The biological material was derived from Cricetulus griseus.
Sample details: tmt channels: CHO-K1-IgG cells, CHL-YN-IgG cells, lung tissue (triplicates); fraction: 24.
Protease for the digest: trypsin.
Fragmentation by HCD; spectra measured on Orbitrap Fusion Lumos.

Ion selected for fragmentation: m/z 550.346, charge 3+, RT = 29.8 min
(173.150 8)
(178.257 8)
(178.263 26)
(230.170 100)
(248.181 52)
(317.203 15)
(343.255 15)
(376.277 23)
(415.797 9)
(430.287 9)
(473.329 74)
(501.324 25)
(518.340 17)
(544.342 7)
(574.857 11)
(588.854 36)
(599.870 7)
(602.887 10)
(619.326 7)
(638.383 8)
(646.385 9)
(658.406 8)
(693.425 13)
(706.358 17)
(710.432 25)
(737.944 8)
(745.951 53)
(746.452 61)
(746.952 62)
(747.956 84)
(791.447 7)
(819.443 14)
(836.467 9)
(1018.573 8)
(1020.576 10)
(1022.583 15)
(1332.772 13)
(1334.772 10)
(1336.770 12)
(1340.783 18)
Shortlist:
1) (tmt)-SQSSSIK(tmt)PK(tmt) 99%
Modified residues: a TMT 6/10/11-plex tag on the N-terminus, a TMT 6/10/11-plex tag on K7 and a TMT 6/10/11-plex tag on K9; Elemental formula: C64[13C]12H132N15[15N]3O21; Share of listed intensity explained: 35%; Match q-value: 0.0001; Source protein: Translation initiation factor IF-2, mitochondrial (Mtif2, A0A061IMM1); Species: Cricetulus griseus; Precursor neutral mass: 1648.016 Da; Order taken from the database: none
Fragment matches: 376.277: y1, 473.329: y2, 415.797: y3^2, 602.887: y7^2, 317.203: b1, 619.326: b4, 706.358: b5, 819.443: b6, 588.854: b7^2, 658.406: y8-17^2, 791.447: a6, 544.342: prec-18^3, 230.170: tag ion